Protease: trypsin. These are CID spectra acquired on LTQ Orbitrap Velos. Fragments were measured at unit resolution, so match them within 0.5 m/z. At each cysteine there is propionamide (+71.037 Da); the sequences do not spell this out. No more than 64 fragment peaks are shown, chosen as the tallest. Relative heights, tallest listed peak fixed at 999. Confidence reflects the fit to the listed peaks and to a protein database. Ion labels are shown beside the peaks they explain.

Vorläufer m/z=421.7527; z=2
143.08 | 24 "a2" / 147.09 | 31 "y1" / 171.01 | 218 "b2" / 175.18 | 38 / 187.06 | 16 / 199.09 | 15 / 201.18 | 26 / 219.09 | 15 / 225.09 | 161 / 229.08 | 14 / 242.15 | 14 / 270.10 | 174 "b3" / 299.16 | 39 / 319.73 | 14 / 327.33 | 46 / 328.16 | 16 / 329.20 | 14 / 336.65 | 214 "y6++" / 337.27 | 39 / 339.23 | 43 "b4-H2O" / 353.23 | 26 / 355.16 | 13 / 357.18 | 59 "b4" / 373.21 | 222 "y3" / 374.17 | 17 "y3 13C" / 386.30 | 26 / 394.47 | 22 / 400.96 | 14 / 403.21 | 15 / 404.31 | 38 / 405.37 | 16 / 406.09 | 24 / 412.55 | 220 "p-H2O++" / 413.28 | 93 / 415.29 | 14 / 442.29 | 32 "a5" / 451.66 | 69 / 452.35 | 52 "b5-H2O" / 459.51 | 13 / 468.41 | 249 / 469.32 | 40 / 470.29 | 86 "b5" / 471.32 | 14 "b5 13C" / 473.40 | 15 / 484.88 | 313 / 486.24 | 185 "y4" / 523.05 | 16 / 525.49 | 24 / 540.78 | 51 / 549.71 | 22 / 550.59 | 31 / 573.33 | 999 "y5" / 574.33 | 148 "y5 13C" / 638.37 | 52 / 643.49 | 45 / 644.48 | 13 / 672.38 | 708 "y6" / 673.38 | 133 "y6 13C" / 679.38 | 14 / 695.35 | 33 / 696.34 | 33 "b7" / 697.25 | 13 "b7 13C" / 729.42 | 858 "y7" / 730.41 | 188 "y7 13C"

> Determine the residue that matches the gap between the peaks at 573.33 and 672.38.
A gap of 99.05 fits valine (V), residue mass 99.07.

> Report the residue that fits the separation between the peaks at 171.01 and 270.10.
The gap is 99.09, which matches valine (V), residue mass 99.07.

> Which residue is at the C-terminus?
K (lysine).

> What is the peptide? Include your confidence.
IGVSLPEK (99%)